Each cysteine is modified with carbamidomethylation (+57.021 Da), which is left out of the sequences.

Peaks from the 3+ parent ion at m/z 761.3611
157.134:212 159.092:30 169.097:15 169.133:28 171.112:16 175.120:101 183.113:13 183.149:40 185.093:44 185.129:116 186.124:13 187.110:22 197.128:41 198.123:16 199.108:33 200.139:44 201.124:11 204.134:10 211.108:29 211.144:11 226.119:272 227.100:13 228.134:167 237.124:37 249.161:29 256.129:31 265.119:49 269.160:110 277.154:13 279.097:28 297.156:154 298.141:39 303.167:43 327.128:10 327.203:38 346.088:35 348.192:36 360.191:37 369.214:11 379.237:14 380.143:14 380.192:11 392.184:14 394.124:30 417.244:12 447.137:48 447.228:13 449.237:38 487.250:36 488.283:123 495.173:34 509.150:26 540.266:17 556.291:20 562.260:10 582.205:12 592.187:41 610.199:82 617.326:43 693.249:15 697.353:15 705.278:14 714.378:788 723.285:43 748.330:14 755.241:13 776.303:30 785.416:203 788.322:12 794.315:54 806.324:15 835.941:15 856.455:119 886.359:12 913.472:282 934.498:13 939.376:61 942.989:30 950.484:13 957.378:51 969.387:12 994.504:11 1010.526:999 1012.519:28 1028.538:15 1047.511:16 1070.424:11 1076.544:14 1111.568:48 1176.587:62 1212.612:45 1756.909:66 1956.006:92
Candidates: {"ALYTDDDYLTTPGAAPEAIER": 0.90}
PTMs: none
Chemical formula: C100H152N24O37
Calculated monoisotopic mass: 2281.0750 Da
Precursor error: -5.9 ppm
Protein: Rab GDP dissociation inhibitor (BJF96_g142, A0A2J8CHB7)
Protein positions: 199-219
Organism: Verticillium dahliae
Neutral mass: 2281.061 Da
Specificity: one end was not made by the enzyme
Order not fixed by the main ion series: A1-L2, I19-E20
Peak assignments: 175.120 (y1), 417.244 (y3), 488.283 (y4), 617.326 (y5), 714.378 (y6), 785.416 (y7), 856.455 (y8), 913.472 (y9), 1010.526 (y10), 1111.568 (y11), 556.291 (y11²⁺), 1212.612 (y12), 185.129 (b2), 348.192 (b3), 449.237 (b4), 794.315 (b7), 957.378 (b8), 697.353 (y6-NH3), 776.303 (b7-H2O), 939.376 (b8-H2O), 157.134 (a2), 169.097 (int(AP)), 171.112 (int(TP-CO)), 199.108 (int(TP)), 226.119 (int(PGA)), 227.100 (int(PE)), 237.124 (int(YT-CO)), 249.161 (int(LY-CO)), 256.129 (int(TPG)), 265.119 (int(YT)), 277.154 (int(LY)), 279.097 (int(DY)), 297.156 (int(PGAA)), 298.141 (int(APE)), 346.088 (int(DDD)), 380.143 (int(YTD)), 392.184 (int(DYL)), 394.124 (int(DDY)), 447.137 (int(TDDD)), 495.173 (int(YTDD)), 509.150 (int(DDDY)), 540.266 (int(PEAIE))

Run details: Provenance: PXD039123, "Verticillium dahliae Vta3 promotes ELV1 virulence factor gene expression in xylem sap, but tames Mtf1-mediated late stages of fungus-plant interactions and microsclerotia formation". Species of origin: Verticillium dahliae JR2. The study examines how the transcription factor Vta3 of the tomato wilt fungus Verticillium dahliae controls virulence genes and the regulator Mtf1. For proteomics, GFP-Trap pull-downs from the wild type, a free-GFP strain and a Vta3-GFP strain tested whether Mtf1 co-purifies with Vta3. The sample: strain: JR2; material: mycelium; medium: potato dextrose medium; time: 5 days growth; extract: GFP-Trap pull-down eluate. Cleaved with trypsin. Recorded on Q Exactive HF. Fragment peaks have been charge-reduced to 1+ wherever their charge could be determined.